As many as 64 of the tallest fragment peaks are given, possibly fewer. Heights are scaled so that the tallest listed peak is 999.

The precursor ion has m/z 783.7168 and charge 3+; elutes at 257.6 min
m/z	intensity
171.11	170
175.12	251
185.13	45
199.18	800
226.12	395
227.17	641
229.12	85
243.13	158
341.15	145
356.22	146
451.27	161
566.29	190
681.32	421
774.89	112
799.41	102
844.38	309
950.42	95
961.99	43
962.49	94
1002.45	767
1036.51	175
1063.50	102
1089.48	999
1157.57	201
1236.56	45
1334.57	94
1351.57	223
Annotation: 175.12: y(1) +R; 451.27: y(3) +YL; 566.29: y(4) +D; 681.32: y(5) +D; 844.38: y(6) +Y; 1002.45: y(8) +GT; 1089.48: y(9) +S; 1236.56: y(10) +F; 1351.57: y(11) +D; 227.17: b(2) +II; 356.22: b(3) +E; 799.41: b(8); 1334.57: y(11)-NH3; 199.18: a(2); 243.13: int IE
Candidate: IIELSADGVVDFSGTYDDYLR as its M+1 isotope
Confidence in the match: leaning, 75%
Could also be: IIELSANGVTDFSGTYDDYLR [doubtful, 10%]
Another sequence also explains some of the peaks.
Neutral mass: 2348.129 Da (M+1 peak)

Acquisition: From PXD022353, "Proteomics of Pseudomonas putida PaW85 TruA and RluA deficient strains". The sample was obtained from Pseudomonas putida KT2440. Cleavage enzyme: trypsin. The instrument used was LTQ Orbitrap XL.